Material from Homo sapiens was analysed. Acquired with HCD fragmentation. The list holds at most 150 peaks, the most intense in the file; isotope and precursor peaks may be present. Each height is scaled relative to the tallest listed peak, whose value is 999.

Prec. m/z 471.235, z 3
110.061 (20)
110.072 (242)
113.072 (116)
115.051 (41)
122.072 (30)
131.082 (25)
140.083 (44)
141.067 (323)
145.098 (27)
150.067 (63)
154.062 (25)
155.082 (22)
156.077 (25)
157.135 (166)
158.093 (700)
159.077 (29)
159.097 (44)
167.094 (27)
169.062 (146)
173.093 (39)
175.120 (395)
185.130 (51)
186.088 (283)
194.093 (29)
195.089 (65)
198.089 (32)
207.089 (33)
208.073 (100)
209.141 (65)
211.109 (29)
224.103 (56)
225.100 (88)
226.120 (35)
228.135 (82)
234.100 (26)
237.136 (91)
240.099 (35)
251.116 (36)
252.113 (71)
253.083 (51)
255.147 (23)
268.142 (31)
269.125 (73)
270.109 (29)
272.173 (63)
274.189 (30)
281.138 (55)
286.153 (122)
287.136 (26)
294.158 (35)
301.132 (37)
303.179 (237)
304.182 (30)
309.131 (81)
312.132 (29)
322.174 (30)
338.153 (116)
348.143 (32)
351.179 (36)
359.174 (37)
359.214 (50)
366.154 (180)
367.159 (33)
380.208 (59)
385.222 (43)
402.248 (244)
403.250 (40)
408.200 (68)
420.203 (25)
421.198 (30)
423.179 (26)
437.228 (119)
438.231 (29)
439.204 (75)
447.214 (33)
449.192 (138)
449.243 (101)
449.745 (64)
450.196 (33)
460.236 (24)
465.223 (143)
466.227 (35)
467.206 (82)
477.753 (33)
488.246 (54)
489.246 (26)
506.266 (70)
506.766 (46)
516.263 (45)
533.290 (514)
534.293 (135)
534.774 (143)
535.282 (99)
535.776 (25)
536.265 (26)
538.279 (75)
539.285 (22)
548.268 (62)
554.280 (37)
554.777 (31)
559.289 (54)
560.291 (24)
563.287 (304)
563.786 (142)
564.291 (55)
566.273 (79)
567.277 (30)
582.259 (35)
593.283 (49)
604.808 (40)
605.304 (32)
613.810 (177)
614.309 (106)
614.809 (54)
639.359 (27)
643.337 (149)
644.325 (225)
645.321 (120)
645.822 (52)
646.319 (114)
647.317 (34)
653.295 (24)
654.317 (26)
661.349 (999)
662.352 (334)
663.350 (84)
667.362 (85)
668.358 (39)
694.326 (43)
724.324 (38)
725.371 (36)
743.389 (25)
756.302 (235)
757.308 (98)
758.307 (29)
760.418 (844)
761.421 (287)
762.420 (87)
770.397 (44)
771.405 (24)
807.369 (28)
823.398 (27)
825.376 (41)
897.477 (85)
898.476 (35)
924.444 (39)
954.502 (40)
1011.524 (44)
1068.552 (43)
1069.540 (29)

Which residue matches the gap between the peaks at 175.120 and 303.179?
The peaks are 128.059 apart, matching glutamine (Q) with residue mass 128.059.

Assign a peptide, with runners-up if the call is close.
NATGGGGHVQMVQR
Certainty: secure
Also possible: none close

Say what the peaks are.
110.072 Imm-H | 115.051 GG internal | 131.082 TG-CO internal | 141.067 TG-H2O internal | 145.098 AT-CO internal | 155.082 AT-H2O internal | 158.093 a2 | 159.077 TG internal | 159.097 a2 isotope | 167.094 GH-CO internal | 169.062 b2-NH3 | 173.093 AT internal | 175.120 y1 | 186.088 b2 | 195.089 GH internal | 209.141 HV-CO internal | 228.135 VQ internal | 237.136 HV internal | 252.113 GGH internal | 269.125 b3-H2O | 270.109 b3-NH3 | 286.153 y2-NH3 | 287.136 b3 | 294.158 GHV internal | 303.179 y2 | 304.182 y2 isotope | 309.131 GGGH internal | 351.179 GGHV internal | 359.174 VQM internal | 385.222 y3-NH3 | 402.248 y3 | 403.250 y3 isotope | 449.243 y7++ | 449.745 y7++ isotope | 477.753 y8++ | 506.266 y9++ | 506.766 y9++ isotope | 516.263 y4-NH3 | 533.290 y4 | 534.293 y4 isotope | 534.774 y10++ | 563.287 y11++ | 563.786 y11++ isotope | 564.291 y11++ 2nd isotope | 604.808 y12-H2O++ | 605.304 y12-H2O++ isotope | 613.810 y12++ | 614.309 y12++ isotope | 614.809 y12++ 2nd isotope | 644.325 y5-NH3 | 661.349 y5 | 662.352 y5 isotope | 663.350 y5 2nd isotope | 743.389 y6-NH3 | 760.418 y6 | 761.421 y6 isotope | 762.420 y6 2nd isotope | 897.477 y7 | 898.476 y7 isotope | 954.502 y8 | 1011.524 y9 | 1068.552 y10

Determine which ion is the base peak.
m/z 661.349 is due to y5, that is, the last 5 residues (QMVQR), charge 1+.

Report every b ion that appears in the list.
b2 and b3.

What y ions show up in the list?
y1, y2, y3, y4, y5, y6, y7, y8, y9, y10, y11 and y12.

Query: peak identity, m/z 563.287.
At m/z 563.287: y11++, corresponding to the last 11 residues (GGGGHVQMVQR), charge 2+.